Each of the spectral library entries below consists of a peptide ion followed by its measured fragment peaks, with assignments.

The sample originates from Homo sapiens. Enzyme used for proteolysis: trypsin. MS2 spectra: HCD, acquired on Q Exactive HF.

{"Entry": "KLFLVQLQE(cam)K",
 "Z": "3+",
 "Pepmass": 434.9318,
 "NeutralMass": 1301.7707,
 "masses": [98.985, 101.071, 110.072, 120.081, 129.102, 130.086, 131.118, 136.076, 141.102, 143.118, 147.113, 157.134, 158.092, 159.076, 173.128, 175.119, 183.150, 185.128, 185.165, 191.118, 197.129, 197.165, 201.123, 205.459, 210.951, 212.102, 212.948, 225.123, 228.134, 231.113, 233.165, 240.134, 242.150, 249.160, 251.151, 258.145, 261.161, 288.204, 292.166, 315.130, 315.167, 318.189, 322.916, 328.673, 333.178, 342.689, 353.181, 356.193, 361.165, 371.241, 374.194, 374.244, 389.253, 390.172, 419.237, 424.003, 426.164, 427.229, 428.210, 443.224, 444.210, 446.276, 451.235, 461.234, 462.119, 474.343, 486.759, 494.301, 498.265, 500.754, 502.340, 517.299, 530.777, 542.335, 550.301, 556.278, 559.362, 567.285, 569.303, 573.411, 574.319, 581.378, 585.298, 586.296, 593.363, 594.804, 601.406, 628.332, 638.324, 645.354, 656.335, 657.355, 684.370, 685.354, 702.378, 709.367, 713.362, 727.378, 729.466, 755.407],
 "heights": [49, 62, 26, 72, 100, 25, 12, 47, 17, 12, 42, 15, 9, 26, 10, 52, 15, 8, 12, 8, 15, 11, 10, 11, 23, 12, 8, 10, 9, 9, 15, 10, 19, 11, 9, 17, 17, 31, 10, 8, 12, 7, 10, 8, 26, 14, 13, 8, 7, 23, 14, 8, 20, 39, 30, 7, 25, 13, 8, 29, 40, 13, 8, 19, 9, 17, 9, 18, 14, 32, 82, 12, 29, 21, 23, 10, 8, 10, 9, 11, 56, 9, 15, 28, 9, 18, 35, 20, 18, 9, 18, 9, 21, 57, 20, 10, 20, 9, 8, 16],
 "assignment": ["", "Q immonium", "", "F immonium", "y(1)-H2O", "y(1)-NH3", "", "", "", "", "y(1)", "", "", "", "", "", "", "", "", "", "", "", "", "", "", "", "", "", "", "", "", "", "", "", "", "", "", "", "", "", "y(2)-H2O", "", "", "", "y(2)", "y(5)-H2O++", "", "", "", "b(3)-H2O", "", "internal-LFL", "b(3)", "", "", "", "", "", "internal-LQE(cam)", "y(3)-H2O", "y(3)-NH3", "", "", "y(3)", "", "a(4)", "", "", "", "", "b(4)", "", "", "", "", "", "", "", "", "a(5)", "y(4)", "", "", "", "", "", "b(5)", "", "", "", "", "", "y(5)-H2O", "y(5)-NH3", "y(5)", "", "", "", "b(6)", ""]}
How sure: 0.90